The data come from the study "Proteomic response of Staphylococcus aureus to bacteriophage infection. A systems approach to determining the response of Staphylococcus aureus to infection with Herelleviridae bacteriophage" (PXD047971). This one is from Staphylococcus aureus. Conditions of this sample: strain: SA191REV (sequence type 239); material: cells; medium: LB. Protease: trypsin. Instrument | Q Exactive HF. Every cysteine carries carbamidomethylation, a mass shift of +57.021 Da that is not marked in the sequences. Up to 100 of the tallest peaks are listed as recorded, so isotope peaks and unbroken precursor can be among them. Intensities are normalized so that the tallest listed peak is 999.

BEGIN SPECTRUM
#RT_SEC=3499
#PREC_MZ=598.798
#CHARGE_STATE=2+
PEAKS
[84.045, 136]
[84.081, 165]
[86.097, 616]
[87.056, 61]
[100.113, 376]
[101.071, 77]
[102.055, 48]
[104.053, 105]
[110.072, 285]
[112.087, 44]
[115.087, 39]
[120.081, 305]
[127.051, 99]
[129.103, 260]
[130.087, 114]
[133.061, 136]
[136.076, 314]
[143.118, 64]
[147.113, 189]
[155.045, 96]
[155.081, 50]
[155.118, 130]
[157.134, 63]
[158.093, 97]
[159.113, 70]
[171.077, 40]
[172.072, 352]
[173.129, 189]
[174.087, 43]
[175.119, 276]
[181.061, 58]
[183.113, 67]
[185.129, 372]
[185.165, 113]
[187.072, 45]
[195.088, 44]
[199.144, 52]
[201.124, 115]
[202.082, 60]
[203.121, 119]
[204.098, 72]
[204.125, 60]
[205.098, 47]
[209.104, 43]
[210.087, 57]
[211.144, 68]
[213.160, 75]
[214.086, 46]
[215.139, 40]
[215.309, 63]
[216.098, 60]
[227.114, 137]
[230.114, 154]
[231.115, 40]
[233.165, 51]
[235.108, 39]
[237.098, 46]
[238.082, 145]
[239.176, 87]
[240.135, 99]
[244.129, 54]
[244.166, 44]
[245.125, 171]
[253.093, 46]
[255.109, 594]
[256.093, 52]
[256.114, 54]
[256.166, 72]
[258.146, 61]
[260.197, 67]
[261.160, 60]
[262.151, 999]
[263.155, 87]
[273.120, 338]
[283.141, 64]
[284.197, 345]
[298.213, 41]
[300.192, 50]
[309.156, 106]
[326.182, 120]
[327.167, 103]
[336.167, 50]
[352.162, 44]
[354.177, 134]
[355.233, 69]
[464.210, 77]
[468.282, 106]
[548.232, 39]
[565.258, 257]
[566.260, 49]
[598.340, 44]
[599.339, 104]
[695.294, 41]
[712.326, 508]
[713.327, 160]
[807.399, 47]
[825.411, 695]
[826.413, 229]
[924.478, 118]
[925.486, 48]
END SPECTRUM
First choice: GNTVLFTSDSR - firm
PTMs: none; Formula: C50H81N15O19; Calculated mass: 1195.5833 Da; Matched intensity: 53%; Cleavages seen: 8 of 10; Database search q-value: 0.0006; Neutral mass: 1195.581 Da
Marked peaks:
mz,ion
175.12,y1
262.15,y2
464.21,y4
565.26,y5
712.33,y6
825.41,y7
924.48,y8
172.07,b2
273.12,b3
158.09,y1-NH3
548.23,y5-NH3
695.29,y6-NH3
807.40,y7-H2O
155.05,b2-NH3
255.11,b3-H2O
256.09,b3-NH3
354.18,b4-H2O
245.13,a3
173.13,int(TV-CO)
183.11,int(TV-H2O)
185.17,int(VL-CO)
201.12,int(TV)
213.16,int(VL)
216.10,int(NT)
233.17,int(LF-CO)
261.16,int(LF)
86.10,immonium L/I
87.06,immonium N
112.09,immonium R-NH3
120.08,immonium F
256.11,b3-H2O M+1
263.16,y2 M+1
566.26,y5 M+1
713.33,y6 M+1
826.41,y7 M+1
925.49,y8 M+1